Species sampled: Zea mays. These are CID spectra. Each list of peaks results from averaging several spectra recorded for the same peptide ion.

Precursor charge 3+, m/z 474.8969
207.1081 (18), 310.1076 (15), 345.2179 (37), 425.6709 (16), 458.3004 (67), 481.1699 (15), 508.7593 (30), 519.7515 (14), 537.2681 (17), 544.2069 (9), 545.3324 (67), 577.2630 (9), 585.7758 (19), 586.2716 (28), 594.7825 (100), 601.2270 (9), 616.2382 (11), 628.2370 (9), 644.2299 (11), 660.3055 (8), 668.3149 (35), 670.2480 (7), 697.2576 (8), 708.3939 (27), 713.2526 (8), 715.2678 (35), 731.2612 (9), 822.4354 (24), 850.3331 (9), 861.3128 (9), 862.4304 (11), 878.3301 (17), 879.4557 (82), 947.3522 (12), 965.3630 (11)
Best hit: SFDGHGNYSLGLR, probability 99%
Formula: C62H91N19O20 | Calculated mass: 1421.6688 Da | Matched intensity: 84% | Backbone bonds with an ion: 10 of 12
Assignments:
345.2179,y(3)
458.3004,y(4)
545.3324,y(5)
708.3939,y(6)
822.4354,y(7)
879.4557,y(8)
508.7593,y(9)++
537.2681,y(10)++
594.7825,y(11)++
668.3149,y(12)++
544.2069,b(5)
601.2270,b(6)
715.2678,b(7)
878.3301,b(8)
965.3630,b(9)
862.4304,y(8)-NH3
585.7758,y(11)-H2O++
586.2716,y(11)-NH3++
697.2576,b(7)-H2O
947.3522,b(9)-H2O
207.1081,a(2)
850.3331,a(8)
310.1076,int. DGH